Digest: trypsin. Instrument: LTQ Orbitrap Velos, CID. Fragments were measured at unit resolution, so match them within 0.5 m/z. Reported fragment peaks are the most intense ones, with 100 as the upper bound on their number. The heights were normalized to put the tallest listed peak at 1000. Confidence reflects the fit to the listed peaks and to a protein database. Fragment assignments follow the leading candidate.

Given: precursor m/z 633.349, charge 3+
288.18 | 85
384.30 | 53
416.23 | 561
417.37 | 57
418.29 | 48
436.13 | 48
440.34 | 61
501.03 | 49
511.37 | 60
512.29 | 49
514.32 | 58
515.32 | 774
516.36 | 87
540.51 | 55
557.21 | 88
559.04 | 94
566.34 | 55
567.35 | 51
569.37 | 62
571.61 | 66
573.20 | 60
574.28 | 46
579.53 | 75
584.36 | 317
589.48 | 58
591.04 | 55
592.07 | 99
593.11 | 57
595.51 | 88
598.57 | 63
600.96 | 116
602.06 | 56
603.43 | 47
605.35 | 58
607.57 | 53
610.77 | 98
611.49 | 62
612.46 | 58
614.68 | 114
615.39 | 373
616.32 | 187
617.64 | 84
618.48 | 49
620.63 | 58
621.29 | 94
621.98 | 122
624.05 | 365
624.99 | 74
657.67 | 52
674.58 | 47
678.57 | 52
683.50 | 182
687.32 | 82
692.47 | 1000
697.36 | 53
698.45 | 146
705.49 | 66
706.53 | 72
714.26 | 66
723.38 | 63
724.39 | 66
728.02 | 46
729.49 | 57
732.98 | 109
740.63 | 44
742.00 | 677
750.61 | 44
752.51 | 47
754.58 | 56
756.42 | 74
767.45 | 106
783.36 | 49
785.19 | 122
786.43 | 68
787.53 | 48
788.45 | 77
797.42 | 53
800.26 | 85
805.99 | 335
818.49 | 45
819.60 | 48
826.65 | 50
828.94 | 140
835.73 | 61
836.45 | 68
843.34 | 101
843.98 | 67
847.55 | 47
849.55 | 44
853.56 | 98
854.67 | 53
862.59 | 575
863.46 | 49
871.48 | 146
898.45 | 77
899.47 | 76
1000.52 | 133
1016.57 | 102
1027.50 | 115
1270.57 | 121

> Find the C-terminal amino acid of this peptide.
R, that is, arginine.

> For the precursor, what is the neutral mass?
1897.025 Da; that is (m/z − 1.00728) times 3.

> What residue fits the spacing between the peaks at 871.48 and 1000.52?
The interval measures 129.04 and matches glutamate (E), residue mass 129.04.

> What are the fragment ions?
288.18 y2
416.23 y3
417.37 y3 13C
515.32 y4
516.36 y4 13C
557.21 y9++
566.34 b5-H2O
584.36 b5
600.96 y10++
683.50 b12-H2O++
692.47 b12++
698.45 b6
732.98 b13-H2O++
742.00 b13++
756.42 y6
767.45 b7-H2O
805.99 b14++
828.94 y14++
853.56 b15-H2O++ or y7-H2O
862.59 b15++
871.48 y7
898.45 b8
1000.52 y8
1027.50 b9
1270.57 b11

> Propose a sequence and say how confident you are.
LQTQINSLEDQLVQIR 0.99

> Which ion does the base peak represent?
m/z: 692.47 | Ion: b12++ | Description: the first 12 residues (LQTQINSLEDQL), charge 2+

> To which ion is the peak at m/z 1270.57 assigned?
m/z: 1270.57 | Ion: b11 | Description: the first 11 residues (LQTQINSLEDQ), charge 1+

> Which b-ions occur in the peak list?
b5, b6, b8, b9, b11, b12, b13, b14 and b15.

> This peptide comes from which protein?
Keratin, type I cytoskeletal 20 (KRT20, A0A8D1MD92), residues 361 to 376.